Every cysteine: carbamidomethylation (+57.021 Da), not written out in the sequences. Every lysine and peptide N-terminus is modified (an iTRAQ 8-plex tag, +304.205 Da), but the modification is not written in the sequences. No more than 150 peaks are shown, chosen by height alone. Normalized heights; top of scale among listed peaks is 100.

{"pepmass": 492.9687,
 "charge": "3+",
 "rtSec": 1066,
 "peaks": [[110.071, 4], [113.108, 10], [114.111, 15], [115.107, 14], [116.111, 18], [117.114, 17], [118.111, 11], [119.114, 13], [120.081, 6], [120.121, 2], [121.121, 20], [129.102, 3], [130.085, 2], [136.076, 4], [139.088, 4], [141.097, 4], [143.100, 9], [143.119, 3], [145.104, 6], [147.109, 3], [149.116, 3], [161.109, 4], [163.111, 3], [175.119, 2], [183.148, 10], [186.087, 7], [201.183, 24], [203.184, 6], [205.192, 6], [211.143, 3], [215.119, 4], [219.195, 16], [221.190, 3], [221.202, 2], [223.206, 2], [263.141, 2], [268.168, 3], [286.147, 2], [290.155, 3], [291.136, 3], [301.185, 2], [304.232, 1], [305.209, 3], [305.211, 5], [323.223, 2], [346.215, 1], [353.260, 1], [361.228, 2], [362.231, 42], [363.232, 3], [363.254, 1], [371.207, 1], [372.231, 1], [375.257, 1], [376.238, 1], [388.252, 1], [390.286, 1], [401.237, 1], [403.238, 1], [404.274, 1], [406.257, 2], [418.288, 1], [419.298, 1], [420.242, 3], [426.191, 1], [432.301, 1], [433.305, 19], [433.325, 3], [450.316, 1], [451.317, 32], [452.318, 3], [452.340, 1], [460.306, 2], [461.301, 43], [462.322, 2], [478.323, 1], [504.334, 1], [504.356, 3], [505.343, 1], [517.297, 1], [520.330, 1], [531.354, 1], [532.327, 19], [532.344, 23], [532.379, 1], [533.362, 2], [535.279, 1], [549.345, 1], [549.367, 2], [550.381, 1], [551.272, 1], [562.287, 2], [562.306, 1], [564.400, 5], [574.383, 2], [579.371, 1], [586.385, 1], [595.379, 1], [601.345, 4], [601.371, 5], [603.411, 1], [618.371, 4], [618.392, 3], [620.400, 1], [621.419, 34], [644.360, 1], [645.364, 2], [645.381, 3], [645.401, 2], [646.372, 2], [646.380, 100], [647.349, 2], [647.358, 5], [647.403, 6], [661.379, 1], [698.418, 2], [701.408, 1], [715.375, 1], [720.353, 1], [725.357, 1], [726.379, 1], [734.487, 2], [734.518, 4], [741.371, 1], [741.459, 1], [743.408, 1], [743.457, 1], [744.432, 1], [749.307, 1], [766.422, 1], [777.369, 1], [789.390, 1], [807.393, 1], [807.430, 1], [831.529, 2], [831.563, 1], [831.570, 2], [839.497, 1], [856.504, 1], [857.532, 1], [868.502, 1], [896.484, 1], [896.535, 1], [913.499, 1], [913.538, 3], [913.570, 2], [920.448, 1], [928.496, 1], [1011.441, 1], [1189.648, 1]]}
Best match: GVANPLGIK, probability 99%
PTMs: only the fixed ones | Chemical formula: C53[13C]14H117N17[15N]2O17 | Calculated mass: 1475.9285 Da | Error: -29.9 ppm | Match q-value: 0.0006 | Neutral mass: 1475.884 Da
Fragment assignments: 646.380 = b(4) | 461.301 = b(2) | 362.231 = b(1) | 621.419 = y(3) | 451.317 = y(1) | 532.344 = b(3) | 121.121 = tag reporter | 433.305 = a(2) | 116.111 = tag reporter | 117.114 = tag reporter | 114.111 = tag reporter | 115.107 = tag reporter | 119.114 = tag reporter | 118.111 = tag reporter | 183.148 = int. PL-CO | 113.108 = tag reporter | 186.087 = int. AN | 564.400 = y(2) | 305.211 = intact tag | 211.143 = int. PL | 452.318 = y(1) 13C | 363.232 = b(1) 13C | 913.538 = b(7) | 120.121 = tag reporter | 831.563 = y(5) | 603.411 = y(3)-H2O | 856.504 = b(6) | 839.497 = b(6)-NH3

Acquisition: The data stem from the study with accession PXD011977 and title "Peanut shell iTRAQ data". Source species: Arachis hypogaea. Recorded for this sample: run type: fraction series; material: shell; extract: high-pH reversed-phase peptide fraction; itraq channels: mixed treatment conditions. The proteins had been digested by trypsin. Analysis was carried out on TripleTOF 5600.